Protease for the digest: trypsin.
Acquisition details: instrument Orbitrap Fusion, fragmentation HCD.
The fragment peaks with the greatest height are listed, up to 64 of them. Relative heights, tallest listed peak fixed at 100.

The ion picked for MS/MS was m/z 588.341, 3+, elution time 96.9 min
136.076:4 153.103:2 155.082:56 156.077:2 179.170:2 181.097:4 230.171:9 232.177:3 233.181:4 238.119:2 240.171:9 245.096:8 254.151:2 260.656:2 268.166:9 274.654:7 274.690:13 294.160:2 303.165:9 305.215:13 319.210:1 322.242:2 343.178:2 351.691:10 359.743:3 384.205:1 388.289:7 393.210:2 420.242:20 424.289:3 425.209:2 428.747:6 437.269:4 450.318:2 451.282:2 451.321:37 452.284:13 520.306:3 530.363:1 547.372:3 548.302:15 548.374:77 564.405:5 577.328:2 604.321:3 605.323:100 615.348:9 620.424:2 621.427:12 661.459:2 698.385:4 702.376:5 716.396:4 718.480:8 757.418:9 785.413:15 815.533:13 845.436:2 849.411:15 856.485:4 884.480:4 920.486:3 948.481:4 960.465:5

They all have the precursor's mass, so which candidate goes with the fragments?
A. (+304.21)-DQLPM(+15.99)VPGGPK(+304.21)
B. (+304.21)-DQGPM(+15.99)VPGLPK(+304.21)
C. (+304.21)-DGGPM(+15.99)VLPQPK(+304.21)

Option B. Per candidate, the matched b and y ions number 5 for A, 13 for B and 4 for C.

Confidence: near certain
Peak annotations: 155.082 -> int GP, 245.096 -> int PM(+15.99), 254.151 -> int VPG, 268.166 -> int PGL, 274.690 -> y_2 2+, 305.215 -> cleaved tag, 359.743 -> y_4 2+, 420.242 -> b_1, 451.321 -> y_1, 520.306 -> a_2, 530.363 -> y_2-H2O, 548.302 -> b_2, 548.374 -> y_2, 577.328 -> a_3, 605.323 -> b_3, 661.459 -> y_3, 702.376 -> b_4, 718.480 -> y_4, 785.413 -> b_5-CH4SO, 815.533 -> y_5, 849.411 -> b_5, 884.480 -> b_6-CH4SO, 920.486 -> a_6, 948.481 -> b_6